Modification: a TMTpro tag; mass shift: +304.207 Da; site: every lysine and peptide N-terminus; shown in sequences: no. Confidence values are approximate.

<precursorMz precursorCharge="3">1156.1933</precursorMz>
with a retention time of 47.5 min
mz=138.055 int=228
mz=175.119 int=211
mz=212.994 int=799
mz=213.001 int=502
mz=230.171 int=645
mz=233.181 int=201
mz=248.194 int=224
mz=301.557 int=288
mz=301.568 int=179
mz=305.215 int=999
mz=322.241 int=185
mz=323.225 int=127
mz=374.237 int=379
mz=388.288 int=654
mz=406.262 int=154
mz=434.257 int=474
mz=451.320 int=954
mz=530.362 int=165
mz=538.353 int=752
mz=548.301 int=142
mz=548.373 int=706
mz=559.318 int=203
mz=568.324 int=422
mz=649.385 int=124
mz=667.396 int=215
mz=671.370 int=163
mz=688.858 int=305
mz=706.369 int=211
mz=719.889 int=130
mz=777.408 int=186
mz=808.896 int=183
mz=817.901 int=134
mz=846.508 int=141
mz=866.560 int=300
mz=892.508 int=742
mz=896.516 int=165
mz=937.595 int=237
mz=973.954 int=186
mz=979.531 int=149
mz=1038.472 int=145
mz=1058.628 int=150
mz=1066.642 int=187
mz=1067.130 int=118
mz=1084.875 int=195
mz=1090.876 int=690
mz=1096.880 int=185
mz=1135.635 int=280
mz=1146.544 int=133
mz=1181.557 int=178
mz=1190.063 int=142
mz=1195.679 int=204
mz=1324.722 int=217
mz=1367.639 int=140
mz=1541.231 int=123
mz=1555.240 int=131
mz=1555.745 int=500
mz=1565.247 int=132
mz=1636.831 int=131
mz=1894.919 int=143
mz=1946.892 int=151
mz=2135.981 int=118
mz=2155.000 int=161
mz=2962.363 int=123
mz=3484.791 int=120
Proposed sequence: EKAEEEGGS[Phospho]EEEGS[Phospho]DRSPQESK, likely, 75%; else EKAEEEGGS[Phospho]EEEGSDRS[Phospho]PQESK, long shot, 20%
Protein: Neurofilament medium polypeptide (Nefm, P08553)
Residues: 707-728
Taxon: Mus musculus
Assignments under the best match: 305.215 (whole tag) | 406.262 (a1) | 434.257 (b1) | 451.320 (y1) | 538.353 (y2) | 559.318 (y7-H2O^2+) | 568.324 (y7^2+) | 649.385 (y3-H2O) | 667.396 (y3) | 688.858 (y10-H3PO4^2+) | 719.889 (b8^2+) | 817.901 (y12-H3PO4^2+) | 866.560 (b2) | 892.508 (y5) | 937.595 (b3) | 979.531 (y6) | 1066.642 (b4) | 1135.635 (y7) | 1195.679 (b5) | 1324.722 (b6) | 1636.831 (b10-H3PO4) | 1894.919 (b12-H3PO4)

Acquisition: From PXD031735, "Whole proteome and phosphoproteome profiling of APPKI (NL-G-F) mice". In terms of species, the sample is from Mus musculus. Proteolysis: trypsin. Data were collected with HCD fragmentation on Q Exactive HF.